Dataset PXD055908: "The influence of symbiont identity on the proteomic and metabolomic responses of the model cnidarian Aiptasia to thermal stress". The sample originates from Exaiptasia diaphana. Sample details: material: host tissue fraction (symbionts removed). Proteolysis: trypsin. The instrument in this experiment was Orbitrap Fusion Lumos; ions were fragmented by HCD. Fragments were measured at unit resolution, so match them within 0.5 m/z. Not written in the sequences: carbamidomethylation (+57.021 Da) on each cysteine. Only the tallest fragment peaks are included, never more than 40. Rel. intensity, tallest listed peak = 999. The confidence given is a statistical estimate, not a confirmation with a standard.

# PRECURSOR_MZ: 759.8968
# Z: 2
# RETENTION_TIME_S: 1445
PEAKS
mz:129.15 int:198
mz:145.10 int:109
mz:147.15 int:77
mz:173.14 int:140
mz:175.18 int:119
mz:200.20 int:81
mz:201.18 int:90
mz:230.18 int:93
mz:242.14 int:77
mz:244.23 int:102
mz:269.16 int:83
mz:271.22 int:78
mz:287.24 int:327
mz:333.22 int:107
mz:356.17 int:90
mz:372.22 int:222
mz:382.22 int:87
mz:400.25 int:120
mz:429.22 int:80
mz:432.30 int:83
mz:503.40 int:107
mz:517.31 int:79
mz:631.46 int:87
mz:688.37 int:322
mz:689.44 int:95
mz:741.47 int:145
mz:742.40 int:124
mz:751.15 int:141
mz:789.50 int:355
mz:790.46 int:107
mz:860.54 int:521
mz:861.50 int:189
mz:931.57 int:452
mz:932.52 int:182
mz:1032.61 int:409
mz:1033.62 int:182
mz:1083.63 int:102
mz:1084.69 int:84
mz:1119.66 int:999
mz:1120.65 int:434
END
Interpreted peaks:
- y1, 175.18
- y3, 333.22
- y4, 432.30
- y5, 503.40
- y6, 631.46
- y7, 688.37
- y8, 789.50
- y9, 860.54
- y10, 931.57
- y11, 1032.61
- y12, 1119.66
- b2, 173.14
- b3, 230.18
- b4, 287.24
- b5, 400.25
- b4-H2O, 269.16
- b5-H2O, 382.22
- a2, 145.10
- a5, 372.22
- precursor-H2O++, 751.15
- y7 M+1, 689.44
- y8 M+1, 790.46
- y9 M+1, 861.50
- y10 M+1, 932.52
- y11 M+1, 1033.62
- y12 M+1, 1120.65
Best candidate: TAGGISTAATGQAVSAR
Posterior probability: 99%
Elemental formula: C61H107N21O24; Calculated monoisotopic mass: 1517.7798 Da; Error: -0.5 ppm; Intensity explained: 81%; Bond coverage: 14 of 16; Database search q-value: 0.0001